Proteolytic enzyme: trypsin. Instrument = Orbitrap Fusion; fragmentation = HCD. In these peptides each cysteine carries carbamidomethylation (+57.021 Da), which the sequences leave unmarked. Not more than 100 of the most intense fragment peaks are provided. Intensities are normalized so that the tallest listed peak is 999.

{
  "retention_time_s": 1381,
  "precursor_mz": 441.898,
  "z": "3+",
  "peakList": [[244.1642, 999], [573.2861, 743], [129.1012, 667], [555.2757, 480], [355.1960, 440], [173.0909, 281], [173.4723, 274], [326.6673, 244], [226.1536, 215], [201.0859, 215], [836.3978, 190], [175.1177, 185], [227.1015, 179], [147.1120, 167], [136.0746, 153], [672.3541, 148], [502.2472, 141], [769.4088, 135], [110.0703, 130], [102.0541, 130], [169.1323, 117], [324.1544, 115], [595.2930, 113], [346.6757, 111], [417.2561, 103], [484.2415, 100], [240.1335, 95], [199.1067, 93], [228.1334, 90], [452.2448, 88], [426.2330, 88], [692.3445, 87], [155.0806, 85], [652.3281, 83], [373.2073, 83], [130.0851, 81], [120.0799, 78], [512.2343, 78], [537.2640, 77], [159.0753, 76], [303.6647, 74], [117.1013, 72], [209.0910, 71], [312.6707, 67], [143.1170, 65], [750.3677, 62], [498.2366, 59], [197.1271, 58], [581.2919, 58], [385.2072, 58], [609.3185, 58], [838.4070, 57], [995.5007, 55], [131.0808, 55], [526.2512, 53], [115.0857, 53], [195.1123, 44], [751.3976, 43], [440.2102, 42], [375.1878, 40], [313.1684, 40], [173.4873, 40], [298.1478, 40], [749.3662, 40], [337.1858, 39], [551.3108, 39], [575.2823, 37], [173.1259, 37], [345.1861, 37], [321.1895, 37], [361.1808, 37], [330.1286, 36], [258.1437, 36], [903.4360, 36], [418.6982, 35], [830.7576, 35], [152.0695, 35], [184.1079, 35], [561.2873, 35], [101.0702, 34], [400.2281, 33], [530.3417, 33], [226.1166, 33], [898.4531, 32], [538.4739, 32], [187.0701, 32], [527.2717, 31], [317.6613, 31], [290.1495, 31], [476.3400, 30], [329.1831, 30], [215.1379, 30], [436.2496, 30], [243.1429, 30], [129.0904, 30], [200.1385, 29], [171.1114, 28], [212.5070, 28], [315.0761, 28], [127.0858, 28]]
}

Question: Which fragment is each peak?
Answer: 147.1120 = y1; 244.1642 = y2; 373.2073 = y3; 502.2472 = y4; 573.2861 = y5; 672.3541 = y6; 769.4088 = y7; 385.2072 = y7(2+); 898.4531 = y8; 995.5007 = y9; 201.0859 = b2; 329.1831 = b3; 426.2330 = b4; 555.2757 = b5; 652.3281 = b6; 326.6673 = b6(2+); 751.3976 = b7; 129.1012 = y1-H2O; 130.0851 = y1-NH3; 226.1536 = y2-H2O; 355.1960 = y3-H2O; 484.2415 = y4-H2O; 537.2640 = b5-H2O; 317.6613 = b6-H2O(2+); 173.0909 = a2; 143.1170 = internal-VA-CO; 169.1323 = internal-PV-CO; 171.1114 = internal-VA; 197.1271 = internal-PV; 199.1067 = internal-PE-CO; 209.0910 = internal-PE-H2O; 227.1015 = internal-PE; 240.1335 = internal-EK-H2O; 258.1437 = internal-EK; 324.1544 = internal-PEP; 330.1286 = internal-AEE; 526.2512 = internal-PVAEE; 102.0541 = immonium E

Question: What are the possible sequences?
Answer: AEKPEPVAEEPK (99%)
Probable second peptide in the scan: VQSAVSGPPHADR (3+), giving 175.1177 = y1; 228.1334 = b2; 361.1808 = y3; 498.2366 = y4; 595.2930 = y5; 692.3445 = y6; 749.3662 = y7; 836.3978 = y8